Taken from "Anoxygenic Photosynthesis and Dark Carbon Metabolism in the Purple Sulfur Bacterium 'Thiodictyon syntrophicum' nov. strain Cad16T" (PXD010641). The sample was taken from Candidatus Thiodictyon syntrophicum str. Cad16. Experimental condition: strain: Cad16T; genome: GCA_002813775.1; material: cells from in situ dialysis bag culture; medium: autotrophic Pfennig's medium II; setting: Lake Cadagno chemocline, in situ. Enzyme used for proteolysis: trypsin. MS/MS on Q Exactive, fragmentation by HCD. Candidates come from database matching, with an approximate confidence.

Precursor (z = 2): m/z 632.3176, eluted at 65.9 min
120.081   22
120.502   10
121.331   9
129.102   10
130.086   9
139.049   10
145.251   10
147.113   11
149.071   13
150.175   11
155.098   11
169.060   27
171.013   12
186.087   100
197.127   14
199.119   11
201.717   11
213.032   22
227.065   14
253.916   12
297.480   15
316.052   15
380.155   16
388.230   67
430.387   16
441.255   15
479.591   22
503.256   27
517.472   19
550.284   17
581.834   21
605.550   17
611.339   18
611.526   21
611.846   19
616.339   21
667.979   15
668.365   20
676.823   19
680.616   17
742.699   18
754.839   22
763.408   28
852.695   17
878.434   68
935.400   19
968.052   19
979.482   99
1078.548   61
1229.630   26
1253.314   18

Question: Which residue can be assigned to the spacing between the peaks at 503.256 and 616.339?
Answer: A residue mass of 113.084, that of leucine or isoleucine (L/I), matches the observed gap of 113.083.

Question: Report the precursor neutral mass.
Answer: The expression (m/z − 1.00728) × 2 evaluates to 1262.621 Da.

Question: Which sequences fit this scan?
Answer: GQVTDFLDAAAR 0.99

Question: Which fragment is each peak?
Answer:
  186.09 b2
  979.48 y9
  878.43 y8
  388.23 y4
  1078.55 y10
  763.41 y7
  503.26 y5
  169.06 b2-NH3
  120.08 immonium F
  616.34 y6